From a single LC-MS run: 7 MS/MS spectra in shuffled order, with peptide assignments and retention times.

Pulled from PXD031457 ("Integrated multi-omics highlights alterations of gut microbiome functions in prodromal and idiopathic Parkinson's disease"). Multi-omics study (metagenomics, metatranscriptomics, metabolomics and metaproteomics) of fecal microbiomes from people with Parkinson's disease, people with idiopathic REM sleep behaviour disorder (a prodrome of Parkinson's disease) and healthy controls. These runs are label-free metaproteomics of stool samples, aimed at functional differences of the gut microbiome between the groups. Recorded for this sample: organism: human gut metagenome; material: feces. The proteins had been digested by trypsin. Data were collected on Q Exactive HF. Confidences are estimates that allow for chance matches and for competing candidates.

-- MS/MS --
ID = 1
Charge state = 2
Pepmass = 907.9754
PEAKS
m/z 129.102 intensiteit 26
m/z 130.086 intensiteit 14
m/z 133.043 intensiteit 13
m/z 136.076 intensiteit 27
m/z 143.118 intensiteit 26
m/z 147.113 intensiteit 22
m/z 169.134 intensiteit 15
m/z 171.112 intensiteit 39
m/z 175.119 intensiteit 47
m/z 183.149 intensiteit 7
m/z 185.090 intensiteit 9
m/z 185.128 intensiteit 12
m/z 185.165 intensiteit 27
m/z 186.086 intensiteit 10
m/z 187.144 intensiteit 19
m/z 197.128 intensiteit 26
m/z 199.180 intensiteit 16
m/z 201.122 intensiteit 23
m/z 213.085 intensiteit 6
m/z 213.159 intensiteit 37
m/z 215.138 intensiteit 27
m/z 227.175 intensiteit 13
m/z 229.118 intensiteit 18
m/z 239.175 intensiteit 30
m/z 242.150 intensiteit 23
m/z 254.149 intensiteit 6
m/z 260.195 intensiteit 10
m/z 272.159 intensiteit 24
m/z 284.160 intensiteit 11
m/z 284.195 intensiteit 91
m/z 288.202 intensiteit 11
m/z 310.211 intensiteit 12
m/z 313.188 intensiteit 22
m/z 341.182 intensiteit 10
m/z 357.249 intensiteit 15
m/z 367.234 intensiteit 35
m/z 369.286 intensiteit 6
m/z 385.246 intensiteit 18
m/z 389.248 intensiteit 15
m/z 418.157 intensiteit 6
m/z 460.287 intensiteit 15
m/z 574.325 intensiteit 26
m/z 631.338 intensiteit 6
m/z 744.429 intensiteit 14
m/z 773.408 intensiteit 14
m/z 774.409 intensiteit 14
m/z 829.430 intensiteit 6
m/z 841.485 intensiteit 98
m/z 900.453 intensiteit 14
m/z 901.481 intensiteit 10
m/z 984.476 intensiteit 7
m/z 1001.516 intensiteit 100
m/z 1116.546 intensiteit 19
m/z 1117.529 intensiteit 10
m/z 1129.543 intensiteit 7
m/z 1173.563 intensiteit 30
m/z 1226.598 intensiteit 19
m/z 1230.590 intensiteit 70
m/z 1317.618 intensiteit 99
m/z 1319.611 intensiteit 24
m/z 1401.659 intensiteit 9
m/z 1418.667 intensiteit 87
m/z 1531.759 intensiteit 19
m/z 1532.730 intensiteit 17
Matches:
1. IGILTSGGDC(cam)PGINATIR (99%)
Fragment ions: {"y1": 175.119, "y2": 288.202, "y3": 389.248, "y4": 460.287, "y5": 574.325, "y7": 744.429, "y8": 841.485, "y9": 1001.516, "y10": 1116.546, "y11": 1173.563, "y12": 1230.590, "y13": 1317.618, "y14": 1418.667, "y15": 1531.759, "b2": 171.112, "b3": 284.195, "a2": 143.118, "internal NA": 186.086, "internal LT-CO": 187.144, "internal LT-H2O": 197.128, "internal IL-CO": 199.180, "internal LT": 215.138, "internal IL": 227.175, "internal GILT": 385.246, "immonium C(cam)": 133.043}
RT: 85.4 min

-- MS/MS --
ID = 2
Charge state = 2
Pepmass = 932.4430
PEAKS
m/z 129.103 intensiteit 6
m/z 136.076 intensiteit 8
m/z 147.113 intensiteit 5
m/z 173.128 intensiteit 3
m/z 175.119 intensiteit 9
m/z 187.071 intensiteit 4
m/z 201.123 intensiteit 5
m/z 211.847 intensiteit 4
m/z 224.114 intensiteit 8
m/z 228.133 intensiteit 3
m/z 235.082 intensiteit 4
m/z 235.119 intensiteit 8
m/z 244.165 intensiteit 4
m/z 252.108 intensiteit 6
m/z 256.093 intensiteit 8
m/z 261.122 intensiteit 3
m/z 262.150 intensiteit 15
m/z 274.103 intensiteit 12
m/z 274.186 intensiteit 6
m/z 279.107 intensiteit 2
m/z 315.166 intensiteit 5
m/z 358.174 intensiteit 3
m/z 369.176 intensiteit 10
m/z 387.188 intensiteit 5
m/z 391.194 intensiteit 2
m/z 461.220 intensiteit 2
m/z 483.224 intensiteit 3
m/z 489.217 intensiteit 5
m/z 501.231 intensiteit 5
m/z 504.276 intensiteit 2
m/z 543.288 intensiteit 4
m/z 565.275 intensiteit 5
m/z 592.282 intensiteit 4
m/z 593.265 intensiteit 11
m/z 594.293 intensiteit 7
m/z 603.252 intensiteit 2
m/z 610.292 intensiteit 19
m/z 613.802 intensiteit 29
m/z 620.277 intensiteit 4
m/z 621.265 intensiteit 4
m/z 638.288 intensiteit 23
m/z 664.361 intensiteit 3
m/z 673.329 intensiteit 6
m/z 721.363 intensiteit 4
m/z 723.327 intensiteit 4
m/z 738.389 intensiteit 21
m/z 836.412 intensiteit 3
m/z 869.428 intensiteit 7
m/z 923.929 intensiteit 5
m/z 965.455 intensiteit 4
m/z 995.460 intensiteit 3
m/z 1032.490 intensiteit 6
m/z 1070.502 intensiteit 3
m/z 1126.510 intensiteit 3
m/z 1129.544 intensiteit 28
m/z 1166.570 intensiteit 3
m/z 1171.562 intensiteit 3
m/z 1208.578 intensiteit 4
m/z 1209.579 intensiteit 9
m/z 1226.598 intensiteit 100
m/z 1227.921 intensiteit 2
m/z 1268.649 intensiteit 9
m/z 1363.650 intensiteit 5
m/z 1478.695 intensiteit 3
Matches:
1. DASLNHPPYMPHLESR (99%)
Fragment ions: {"y1": 175.119, "y2": 262.150, "y3": 391.194, "y4": 504.276, "y6": 738.389, "y7": 869.428, "y8": 1032.490, "y9": 1129.544, "y9^2": 565.275, "y10": 1226.598, "y10^2": 613.802, "y11": 1363.650, "b2": 187.071, "b3": 274.103, "b4": 387.188, "b5": 501.231, "b6": 638.288, "b9": 995.460, "y6-NH3": 721.363, "y10-H2O": 1208.578, "y10-NH3": 1209.579, "y11-H2O^2": 673.329, "b3-H2O": 256.093, "b4-H2O": 369.176, "b5-H2O": 483.224, "b6-H2O": 620.277, "b6-NH3": 621.265, "a6": 610.292, "precursor-NH3^2": 923.929, "internal SL-CO": 173.128, "internal SL": 201.123, "internal NH-CO": 224.114, "internal LN": 228.133, "internal HP": 235.119, "internal NH": 252.108, "internal PY": 261.122, "internal SLN": 315.166, "internal PPY": 358.174, "internal PPYM": 489.217, "internal PPYMPH": 723.327, "immonium Y": 136.076}
RT: 67.9 min

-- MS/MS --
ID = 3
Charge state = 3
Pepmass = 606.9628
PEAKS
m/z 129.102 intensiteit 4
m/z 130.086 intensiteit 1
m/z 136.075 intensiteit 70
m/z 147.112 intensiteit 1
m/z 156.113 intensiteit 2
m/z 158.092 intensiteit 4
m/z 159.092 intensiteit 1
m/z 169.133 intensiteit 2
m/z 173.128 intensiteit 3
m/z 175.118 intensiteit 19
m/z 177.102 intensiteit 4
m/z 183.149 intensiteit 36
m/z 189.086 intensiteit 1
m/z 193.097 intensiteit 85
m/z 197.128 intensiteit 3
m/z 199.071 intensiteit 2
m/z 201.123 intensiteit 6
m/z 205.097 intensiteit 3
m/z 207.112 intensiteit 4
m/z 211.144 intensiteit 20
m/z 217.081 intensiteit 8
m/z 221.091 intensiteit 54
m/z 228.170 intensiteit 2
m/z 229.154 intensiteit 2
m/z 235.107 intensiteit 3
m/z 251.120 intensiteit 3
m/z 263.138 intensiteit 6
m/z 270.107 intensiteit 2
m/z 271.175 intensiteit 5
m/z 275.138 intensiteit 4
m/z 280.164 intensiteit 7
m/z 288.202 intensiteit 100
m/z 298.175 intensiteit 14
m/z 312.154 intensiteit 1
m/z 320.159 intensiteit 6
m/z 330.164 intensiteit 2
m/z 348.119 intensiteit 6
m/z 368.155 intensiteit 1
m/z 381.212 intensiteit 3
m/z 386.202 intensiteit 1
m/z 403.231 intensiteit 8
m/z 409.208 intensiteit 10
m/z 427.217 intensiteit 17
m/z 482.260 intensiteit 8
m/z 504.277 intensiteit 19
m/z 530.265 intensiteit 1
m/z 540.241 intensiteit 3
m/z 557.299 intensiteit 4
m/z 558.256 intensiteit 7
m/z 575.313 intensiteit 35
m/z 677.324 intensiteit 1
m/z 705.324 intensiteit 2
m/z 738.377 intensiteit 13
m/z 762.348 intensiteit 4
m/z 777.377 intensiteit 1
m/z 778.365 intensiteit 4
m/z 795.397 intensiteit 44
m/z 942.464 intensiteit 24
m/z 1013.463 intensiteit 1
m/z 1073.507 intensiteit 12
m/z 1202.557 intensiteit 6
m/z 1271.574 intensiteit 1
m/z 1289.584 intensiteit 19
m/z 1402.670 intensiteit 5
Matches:
1. GYVPLSEMFGYATDLR (99%)
Fragment ions: {"y1": 175.118, "y2": 288.202, "y3": 403.231, "y4": 504.277, "y5": 575.313, "y6": 738.377, "y7": 795.397, "y8": 942.464, "y9": 1073.507, "y10": 1202.557, "y11": 1289.584, "y12": 1402.670, "b2": 221.091, "b3": 320.159, "y1-NH3": 158.092, "y2-NH3": 271.175, "y3-NH3": 386.202, "y5-H2O": 557.299, "y7-NH3": 778.365, "y11-H2O": 1271.574, "a2": 193.097, "internal VP-CO": 169.133, "internal LS-CO": 173.128, "internal FG-CO": 177.102, "internal PL-CO": 183.149, "internal SE-CO": 189.086, "internal VP": 197.128, "internal SE-H2O": 199.071, "internal LS": 201.123, "internal FG": 205.097, "internal YA-CO": 207.112, "internal PL": 211.144, "internal SE": 217.081, "internal YA": 235.107, "internal YV": 263.138, "internal PLS-H2O": 280.164, "internal PLS": 298.175, "internal LSE-H2O": 312.154, "internal LSE": 330.164, "internal SEM": 348.119, "internal PLSE": 427.217, "internal PLSEM": 558.256, "internal PLSEMF": 705.324, "immonium Y": 136.075}
RT: 116.3 min

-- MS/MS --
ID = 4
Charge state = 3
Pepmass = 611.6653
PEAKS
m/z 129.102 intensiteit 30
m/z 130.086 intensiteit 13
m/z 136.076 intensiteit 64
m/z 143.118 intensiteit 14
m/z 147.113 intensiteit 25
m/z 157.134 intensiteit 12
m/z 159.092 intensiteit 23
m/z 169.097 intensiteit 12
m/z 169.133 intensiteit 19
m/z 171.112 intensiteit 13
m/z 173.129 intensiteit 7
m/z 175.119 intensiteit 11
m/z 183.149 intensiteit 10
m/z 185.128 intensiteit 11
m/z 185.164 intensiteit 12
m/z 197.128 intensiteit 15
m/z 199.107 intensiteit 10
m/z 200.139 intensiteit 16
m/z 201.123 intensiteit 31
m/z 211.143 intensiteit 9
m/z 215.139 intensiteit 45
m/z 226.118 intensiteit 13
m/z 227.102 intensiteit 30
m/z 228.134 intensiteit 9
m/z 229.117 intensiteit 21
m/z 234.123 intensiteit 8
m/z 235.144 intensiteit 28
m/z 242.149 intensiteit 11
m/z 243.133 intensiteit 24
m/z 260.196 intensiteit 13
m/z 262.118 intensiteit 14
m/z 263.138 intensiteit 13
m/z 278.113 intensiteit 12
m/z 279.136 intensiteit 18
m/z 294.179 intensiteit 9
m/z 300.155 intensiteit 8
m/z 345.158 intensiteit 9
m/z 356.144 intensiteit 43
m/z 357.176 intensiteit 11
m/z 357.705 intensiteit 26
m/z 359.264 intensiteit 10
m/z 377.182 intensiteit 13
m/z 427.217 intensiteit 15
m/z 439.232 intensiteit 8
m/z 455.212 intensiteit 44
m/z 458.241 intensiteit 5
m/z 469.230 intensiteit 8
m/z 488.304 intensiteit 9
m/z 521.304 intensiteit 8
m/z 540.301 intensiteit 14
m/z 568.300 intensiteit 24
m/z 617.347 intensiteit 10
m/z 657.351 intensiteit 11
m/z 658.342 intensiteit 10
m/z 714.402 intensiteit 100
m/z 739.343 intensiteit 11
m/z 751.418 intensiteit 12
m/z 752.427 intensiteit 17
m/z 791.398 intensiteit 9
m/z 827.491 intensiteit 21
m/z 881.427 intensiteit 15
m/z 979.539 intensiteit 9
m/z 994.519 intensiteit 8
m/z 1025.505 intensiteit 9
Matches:
1. VYNFSAGPAVLPEEVLK (99%)
Fragment ions: {"y1": 147.113, "y2": 260.196, "y3": 359.264, "y4": 488.304, "y5": 617.347, "y6": 714.402, "y6^2": 357.705, "y7": 827.491, "b2": 263.138, "b3": 377.182, "b7": 739.343, "y1-H2O": 129.102, "y1-NH3": 130.086, "a2": 235.144, "internal AGP": 226.118, "internal PEE": 356.144, "internal PEEV": 455.212, "internal LPEE": 469.230, "internal PEEVL": 568.300, "immonium Y": 136.076}
RT: 105.9 min

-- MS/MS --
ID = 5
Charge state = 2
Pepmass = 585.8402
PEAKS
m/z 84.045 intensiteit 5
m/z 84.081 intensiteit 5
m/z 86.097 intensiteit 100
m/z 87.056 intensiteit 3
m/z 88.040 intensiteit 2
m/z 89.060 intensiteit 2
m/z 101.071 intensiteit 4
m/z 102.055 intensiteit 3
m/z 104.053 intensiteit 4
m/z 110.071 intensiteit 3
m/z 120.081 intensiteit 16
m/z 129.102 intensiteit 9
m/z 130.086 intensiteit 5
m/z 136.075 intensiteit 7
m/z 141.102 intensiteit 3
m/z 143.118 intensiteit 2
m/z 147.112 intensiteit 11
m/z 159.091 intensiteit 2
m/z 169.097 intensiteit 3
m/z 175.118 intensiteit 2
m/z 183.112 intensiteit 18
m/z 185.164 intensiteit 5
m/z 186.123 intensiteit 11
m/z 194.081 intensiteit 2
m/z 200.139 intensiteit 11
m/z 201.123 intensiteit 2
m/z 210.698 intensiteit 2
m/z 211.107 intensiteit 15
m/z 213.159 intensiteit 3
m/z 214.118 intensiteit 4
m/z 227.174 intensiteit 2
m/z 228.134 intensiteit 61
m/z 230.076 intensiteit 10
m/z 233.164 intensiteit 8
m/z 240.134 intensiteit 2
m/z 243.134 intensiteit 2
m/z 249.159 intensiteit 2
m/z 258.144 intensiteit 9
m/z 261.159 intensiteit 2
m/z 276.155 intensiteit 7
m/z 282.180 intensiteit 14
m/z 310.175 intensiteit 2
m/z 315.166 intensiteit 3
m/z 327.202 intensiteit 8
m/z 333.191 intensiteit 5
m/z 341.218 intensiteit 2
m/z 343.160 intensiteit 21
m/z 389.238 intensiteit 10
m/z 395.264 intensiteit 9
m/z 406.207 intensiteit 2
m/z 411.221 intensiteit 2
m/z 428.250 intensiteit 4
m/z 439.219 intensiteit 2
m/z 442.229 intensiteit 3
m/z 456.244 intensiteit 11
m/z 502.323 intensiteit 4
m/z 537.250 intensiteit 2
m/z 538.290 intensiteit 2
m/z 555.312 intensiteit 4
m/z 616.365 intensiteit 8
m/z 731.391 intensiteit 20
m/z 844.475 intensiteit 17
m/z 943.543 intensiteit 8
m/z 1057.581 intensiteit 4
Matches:
1. LNVIDNLLEK (99%)
Fragment ions: {"y1": 147.112, "y2": 276.155, "y3": 389.238, "y4": 502.323, "y5": 616.365, "y6": 731.391, "y7": 844.475, "y8": 943.543, "y9": 1057.581, "b2": 228.134, "b3": 327.202, "b5": 555.312, "y1-H2O": 129.102, "y1-NH3": 130.086, "y2-H2O": 258.144, "b2-NH3": 211.107, "b3-NH3": 310.175, "b5-NH3": 538.290, "a2": 200.139, "internal VI-CO": 185.164, "internal NV-CO": 186.123, "internal VI": 213.159, "internal NV": 214.118, "internal LL": 227.174, "internal DN": 230.076, "internal LE": 243.134, "internal NLL": 341.218, "internal IDN": 343.160, "internal NVID": 442.229, "internal IDNL": 456.244, "immonium E-H2O": 84.045, "immonium K-NH3": 84.081, "immonium L/I": 86.097, "immonium N": 87.056, "immonium D": 88.040, "immonium E": 102.055}
RT: 93.9 min

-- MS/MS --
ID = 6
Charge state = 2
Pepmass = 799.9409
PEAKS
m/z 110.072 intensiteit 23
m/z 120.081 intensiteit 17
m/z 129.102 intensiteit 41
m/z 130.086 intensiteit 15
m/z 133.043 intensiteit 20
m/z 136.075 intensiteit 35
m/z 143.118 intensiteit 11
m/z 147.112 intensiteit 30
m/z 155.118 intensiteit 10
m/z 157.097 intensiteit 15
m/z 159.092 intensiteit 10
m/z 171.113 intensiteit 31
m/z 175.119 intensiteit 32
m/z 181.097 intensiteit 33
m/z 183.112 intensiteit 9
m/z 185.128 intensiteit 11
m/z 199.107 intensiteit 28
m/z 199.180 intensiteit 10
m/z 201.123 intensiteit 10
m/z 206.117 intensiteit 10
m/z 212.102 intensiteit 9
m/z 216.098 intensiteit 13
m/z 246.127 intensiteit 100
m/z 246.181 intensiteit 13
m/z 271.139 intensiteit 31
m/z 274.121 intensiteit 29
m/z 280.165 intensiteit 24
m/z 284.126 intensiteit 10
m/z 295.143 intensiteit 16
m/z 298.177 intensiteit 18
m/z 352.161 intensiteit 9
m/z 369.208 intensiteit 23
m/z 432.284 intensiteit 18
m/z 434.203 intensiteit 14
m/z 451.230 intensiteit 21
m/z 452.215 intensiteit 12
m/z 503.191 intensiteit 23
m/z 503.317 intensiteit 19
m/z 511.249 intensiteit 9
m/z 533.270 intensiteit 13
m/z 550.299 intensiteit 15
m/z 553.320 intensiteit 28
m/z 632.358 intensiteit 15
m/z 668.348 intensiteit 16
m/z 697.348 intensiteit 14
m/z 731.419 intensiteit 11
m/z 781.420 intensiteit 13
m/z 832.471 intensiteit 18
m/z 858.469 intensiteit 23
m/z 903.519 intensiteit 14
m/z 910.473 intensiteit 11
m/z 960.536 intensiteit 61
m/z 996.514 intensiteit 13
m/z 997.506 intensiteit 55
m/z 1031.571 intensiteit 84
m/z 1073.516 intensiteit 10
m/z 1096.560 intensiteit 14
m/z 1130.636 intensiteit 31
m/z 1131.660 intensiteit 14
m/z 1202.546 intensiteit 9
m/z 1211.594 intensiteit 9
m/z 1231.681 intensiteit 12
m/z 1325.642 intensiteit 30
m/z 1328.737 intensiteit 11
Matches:
1. VGNPTVAGATVEASVVK (99%)
Fragment ions: {"y1": 147.112, "y2": 246.181, "y4": 432.284, "y5": 503.317, "y6": 632.358, "y7": 731.419, "y8": 832.471, "y9": 903.519, "y10": 960.536, "y11": 1031.571, "y12": 1130.636, "y13": 1231.681, "y14": 1328.737, "b2": 157.097, "b3": 271.139, "b12": 1096.560, "y1-NH3": 130.086, "b5-H2O": 451.230, "b5-NH3": 452.215, "b6-H2O": 550.299, "a2": 129.102, "internal PTV-H2O": 280.165, "internal PTV": 298.177}
RT: 66.8 min

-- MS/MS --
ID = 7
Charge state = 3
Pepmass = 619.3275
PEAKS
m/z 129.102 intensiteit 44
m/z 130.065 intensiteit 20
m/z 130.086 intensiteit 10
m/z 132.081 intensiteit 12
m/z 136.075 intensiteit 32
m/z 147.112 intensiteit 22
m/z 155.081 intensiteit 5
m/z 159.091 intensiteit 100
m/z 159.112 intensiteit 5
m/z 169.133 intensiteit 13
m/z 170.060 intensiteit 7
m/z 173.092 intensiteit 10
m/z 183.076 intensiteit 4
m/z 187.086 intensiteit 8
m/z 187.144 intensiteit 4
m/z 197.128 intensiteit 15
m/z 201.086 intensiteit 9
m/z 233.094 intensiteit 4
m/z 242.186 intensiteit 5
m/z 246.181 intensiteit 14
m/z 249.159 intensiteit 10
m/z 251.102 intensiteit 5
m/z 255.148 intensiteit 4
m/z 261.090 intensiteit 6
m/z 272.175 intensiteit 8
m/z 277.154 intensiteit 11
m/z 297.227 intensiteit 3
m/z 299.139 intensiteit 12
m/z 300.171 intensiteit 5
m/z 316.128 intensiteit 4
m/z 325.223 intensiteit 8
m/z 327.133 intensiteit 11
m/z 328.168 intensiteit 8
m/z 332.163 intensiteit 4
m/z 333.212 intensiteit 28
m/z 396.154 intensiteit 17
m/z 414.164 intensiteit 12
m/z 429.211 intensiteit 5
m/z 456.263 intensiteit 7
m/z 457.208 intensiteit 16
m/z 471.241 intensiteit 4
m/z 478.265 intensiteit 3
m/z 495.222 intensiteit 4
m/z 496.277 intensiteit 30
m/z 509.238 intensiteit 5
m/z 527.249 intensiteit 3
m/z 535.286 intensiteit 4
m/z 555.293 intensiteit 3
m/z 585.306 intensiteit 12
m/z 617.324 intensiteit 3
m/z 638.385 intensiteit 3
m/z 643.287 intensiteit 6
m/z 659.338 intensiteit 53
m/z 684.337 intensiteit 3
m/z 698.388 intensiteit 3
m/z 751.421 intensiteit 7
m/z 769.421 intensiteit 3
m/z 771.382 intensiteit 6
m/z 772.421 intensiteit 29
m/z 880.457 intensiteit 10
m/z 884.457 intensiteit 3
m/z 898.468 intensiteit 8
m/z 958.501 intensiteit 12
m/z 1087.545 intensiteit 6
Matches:
1. EAIKPVMEWLYYSVK (99%)
Fragment ions: {"y1": 147.112, "y2": 246.181, "y3": 333.212, "y4": 496.277, "y5": 659.338, "y6": 772.421, "y7": 958.501, "y8": 1087.545, "b2": 201.086, "b6": 638.385, "b7": 769.421, "b8": 898.468, "y1-H2O": 129.102, "y1-NH3": 130.086, "y4-H2O": 478.265, "y7-NH3^2": 471.241, "b2-H2O": 183.076, "b7-H2O": 751.421, "b8-H2O": 880.457, "a2": 173.092, "internal PV-CO": 169.133, "internal PV": 197.128, "internal ME-CO": 233.094, "internal IK": 242.186, "internal LY-CO": 249.159, "internal YS": 251.102, "internal ME": 261.090, "internal WL-CO": 272.175, "internal LY": 277.154, "internal YY-CO": 299.139, "internal WL": 300.171, "internal EW": 316.128, "internal KPV": 325.223, "internal YY": 327.133, "internal PVM": 328.168, "internal YYS-H2O": 396.154, "internal YYS": 414.164, "internal EWL": 429.211, "internal KPVM": 456.263, "internal PVME": 457.208, "internal LYYS": 527.249, "internal PVMEW": 643.287, "immonium Y": 136.075, "immonium W": 159.091}
RT: 115.1 min